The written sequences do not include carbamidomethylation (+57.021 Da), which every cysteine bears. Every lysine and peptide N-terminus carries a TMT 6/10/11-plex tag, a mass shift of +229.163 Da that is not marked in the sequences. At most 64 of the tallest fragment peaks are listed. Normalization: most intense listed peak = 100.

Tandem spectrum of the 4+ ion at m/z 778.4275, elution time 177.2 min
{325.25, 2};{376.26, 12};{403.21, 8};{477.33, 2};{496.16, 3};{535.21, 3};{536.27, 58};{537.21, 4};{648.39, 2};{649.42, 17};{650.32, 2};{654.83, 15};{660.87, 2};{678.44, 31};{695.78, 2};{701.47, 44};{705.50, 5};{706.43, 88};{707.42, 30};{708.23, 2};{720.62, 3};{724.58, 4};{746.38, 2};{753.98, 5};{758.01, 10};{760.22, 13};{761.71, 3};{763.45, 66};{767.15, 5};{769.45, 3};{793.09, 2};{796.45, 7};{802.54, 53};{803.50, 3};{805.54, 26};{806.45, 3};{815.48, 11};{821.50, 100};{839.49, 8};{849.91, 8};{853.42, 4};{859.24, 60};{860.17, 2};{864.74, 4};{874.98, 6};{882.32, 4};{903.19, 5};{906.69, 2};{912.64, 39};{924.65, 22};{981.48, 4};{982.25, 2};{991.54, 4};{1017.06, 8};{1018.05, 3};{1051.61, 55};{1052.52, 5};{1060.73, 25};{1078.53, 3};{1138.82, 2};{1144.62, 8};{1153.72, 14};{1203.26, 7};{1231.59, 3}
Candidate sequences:
#1 ITHSDVAPTHILYAVNASWVGLCK (0.99)
Calculated mass: 3109.6789 Da
Bond coverage: 14 of 23
Protein match: Polynucleotide 5'-hydroxyl-kinase NOL9 (NOL9, Q5SY16)
Protein's organism: Homo sapiens
Fragment annotation: 376.26 = y1, 536.27 = y2, 649.42 = y3, 325.25 = y3^2+, 706.43 = y4, 805.54 = y5, 403.21 = y5^2+, 991.54 = y6, 1078.53 = y7, 477.33 = b7^2+, 701.47 = b11^2+, 758.01 = b12^2+, 839.49 = b13^2+, 874.98 = b14^2+, 924.65 = b15^2+, 981.48 = b16^2+, 654.83 = b16^3+, 1017.06 = b17^2+, 678.44 = b17^3+, 1060.73 = b18^2+, 1153.72 = b19^2+, 1203.26 = b20^2+, 802.54 = b20^3+, 1231.59 = b21^2+, 821.50 = b21^3+, 859.24 = b22^3+, 1051.61 = b18-H2O^2+, 1144.62 = b19-H2O^2+, 815.48 = y20^3+ or b21-H2O^3+, 537.21 = y2 isotope, 707.42 = y4 isotope, 806.45 = y5 isotope

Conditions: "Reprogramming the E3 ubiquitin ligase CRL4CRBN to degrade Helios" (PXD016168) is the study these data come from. The sample was prepared from Homo sapiens. Sample conditions: run type: fraction series; strain: Jurkat; material: cells; health: T-cell acute lymphoblastic leukemia cell line; time: 4 hours; tmt channels: vehicle (DMSO) x3, ALV1 1 µM, ALV2 1 µM; fraction: 2. Digestion protease: trypsin. How were the spectra acquired? On Orbitrap Fusion Lumos, using CID. Low-resolution MS/MS; allow 0.5 m/z on fragment masses.